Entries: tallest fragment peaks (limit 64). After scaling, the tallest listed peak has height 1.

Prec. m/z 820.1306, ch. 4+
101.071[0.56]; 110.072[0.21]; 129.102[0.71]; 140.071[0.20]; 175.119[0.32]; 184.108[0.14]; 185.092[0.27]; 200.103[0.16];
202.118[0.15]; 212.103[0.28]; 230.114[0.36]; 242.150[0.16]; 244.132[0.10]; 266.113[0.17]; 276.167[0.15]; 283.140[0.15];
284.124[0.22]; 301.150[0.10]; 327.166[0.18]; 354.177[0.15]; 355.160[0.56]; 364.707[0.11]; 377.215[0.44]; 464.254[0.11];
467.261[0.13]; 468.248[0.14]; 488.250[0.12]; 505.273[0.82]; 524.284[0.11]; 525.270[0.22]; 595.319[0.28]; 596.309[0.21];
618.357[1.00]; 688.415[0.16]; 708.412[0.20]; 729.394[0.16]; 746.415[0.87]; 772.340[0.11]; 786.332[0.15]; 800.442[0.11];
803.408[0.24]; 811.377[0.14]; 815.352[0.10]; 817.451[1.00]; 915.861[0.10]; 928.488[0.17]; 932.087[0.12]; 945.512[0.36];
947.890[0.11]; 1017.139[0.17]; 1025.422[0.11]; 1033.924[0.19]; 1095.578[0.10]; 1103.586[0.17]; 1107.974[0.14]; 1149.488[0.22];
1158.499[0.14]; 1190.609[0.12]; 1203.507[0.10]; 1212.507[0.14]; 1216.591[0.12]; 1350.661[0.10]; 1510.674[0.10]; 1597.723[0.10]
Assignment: QTAALGALKEEVGDC(+57.02)HSC(+57.02)C(+57.02)SGTQAQLQTTR
Reliability: firm, 99%
Modified residues: carbamidomethylation on C15, carbamidomethylation on C18 and carbamidomethylation on C19; Formula: C130H217N43O50S3; Calculated mass: 3276.4922 Da; Mass error: +0.3 ppm; Bond coverage: 18 of 29; Taxon: Homo sapiens; Precursor neutral mass: 3276.493 Da; Order not fixed by the main ion series: Q1-T2, A4-K9, E10-V12, G13-D14, C15-H16, G21-T22
Fragment ions:
101.071[0.56] = a1; 110.072[0.21] = Imm-H; 129.102[0.71] = none; 140.071[0.20] = none; 175.119[0.32] = y1; 184.108[0.14] = none; 185.092[0.27] = none; 200.103[0.16] = int(QA);
202.118[0.15] = a2; 212.103[0.28] = b2-H2O; 230.114[0.36] = b2; 242.150[0.16] = int(QL); 244.132[0.10] = y4-H2O++; 266.113[0.17] = none; 276.167[0.15] = y2; 283.140[0.15] = b3-H2O;
284.124[0.22] = b3-NH3; 301.150[0.10] = b3; 327.166[0.18] = none; 354.177[0.15] = b4-H2O; 355.160[0.56] = b4-NH3; 364.707[0.11] = y6-H2O++; 377.215[0.44] = y3; 464.254[0.11] = y8-H2O++;
467.261[0.13] = b5-H2O; 468.248[0.14] = b5-NH3; 488.250[0.12] = y4-NH3; 505.273[0.82] = y4; 524.284[0.11] = b6-H2O; 525.270[0.22] = b6-NH3; 595.319[0.28] = b7-H2O; 596.309[0.21] = b7-NH3;
618.357[1.00] = y5; 688.415[0.16] = none; 708.412[0.20] = b8-H2O; 729.394[0.16] = y6-NH3; 746.415[0.87] = y6; 772.340[0.11] = none; 786.332[0.15] = none; 800.442[0.11] = none;
803.408[0.24] = none; 811.377[0.14] = none; 815.352[0.10] = none; 817.451[1.00] = y7; 915.861[0.10] = none; 928.488[0.17] = y8-NH3; 932.087[0.12] = none; 945.512[0.36] = y8;
947.890[0.11] = y16++; 1017.139[0.17] = none; 1025.422[0.11] = y18-NH3++; 1033.924[0.19] = y18++; 1095.578[0.10] = b11-NH3; 1103.586[0.17] = y10; 1107.974[0.14] = b21-NH3++; 1149.488[0.22] = none;
1158.499[0.14] = b22-NH3++; 1190.609[0.12] = y11; 1203.507[0.10] = y21-H2O++; 1212.507[0.14] = y21++; 1216.591[0.12] = none; 1350.661[0.10] = y12; 1510.674[0.10] = y13; 1597.723[0.10] = y14

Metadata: The origin of the sample is Homo sapiens. Experimental condition: material: liver tissue; method: LC-MS/MS, Q Exactive HF. Proteins were cut into peptides with trypsin. Fragmentation mode: HCD.